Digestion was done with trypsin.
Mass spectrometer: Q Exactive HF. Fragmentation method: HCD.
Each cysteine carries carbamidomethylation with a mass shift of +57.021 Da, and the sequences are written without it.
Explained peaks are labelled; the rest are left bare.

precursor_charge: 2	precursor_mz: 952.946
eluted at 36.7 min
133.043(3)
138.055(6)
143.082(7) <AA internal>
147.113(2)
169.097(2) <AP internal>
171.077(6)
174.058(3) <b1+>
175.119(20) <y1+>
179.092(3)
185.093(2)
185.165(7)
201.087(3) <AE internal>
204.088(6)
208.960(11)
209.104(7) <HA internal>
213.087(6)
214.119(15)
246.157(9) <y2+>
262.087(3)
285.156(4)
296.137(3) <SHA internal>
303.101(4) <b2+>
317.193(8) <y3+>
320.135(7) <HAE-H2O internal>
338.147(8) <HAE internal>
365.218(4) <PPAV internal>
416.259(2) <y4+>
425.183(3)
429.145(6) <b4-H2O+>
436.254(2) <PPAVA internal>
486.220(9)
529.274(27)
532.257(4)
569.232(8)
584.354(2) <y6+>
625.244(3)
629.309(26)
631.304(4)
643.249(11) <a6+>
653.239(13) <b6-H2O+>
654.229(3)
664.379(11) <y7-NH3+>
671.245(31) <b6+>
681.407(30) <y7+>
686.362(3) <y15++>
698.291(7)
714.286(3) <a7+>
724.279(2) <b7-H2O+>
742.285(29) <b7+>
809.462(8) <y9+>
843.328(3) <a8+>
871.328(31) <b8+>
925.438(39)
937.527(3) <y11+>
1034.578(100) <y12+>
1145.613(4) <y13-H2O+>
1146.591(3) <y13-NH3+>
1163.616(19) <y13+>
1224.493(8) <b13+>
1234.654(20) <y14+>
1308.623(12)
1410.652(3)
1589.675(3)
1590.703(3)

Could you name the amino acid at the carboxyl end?
R, that is, arginine.

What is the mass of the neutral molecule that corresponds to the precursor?
The m/z less the proton mass (1.00728), all multiplied by 2, is 1903.877 Da.

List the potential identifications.
[+42.0106]-MESGSHAEPGAGAPPAVAAR
ID confidence: confident

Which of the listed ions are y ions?
y1, y2, y3, y4, y6, y7, y9, y11, y12, y13, y14 and y15.

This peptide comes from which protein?
MAP7 domain containing 1 (MAP7D1, A0ABI7YBN2), residues 1 to 20.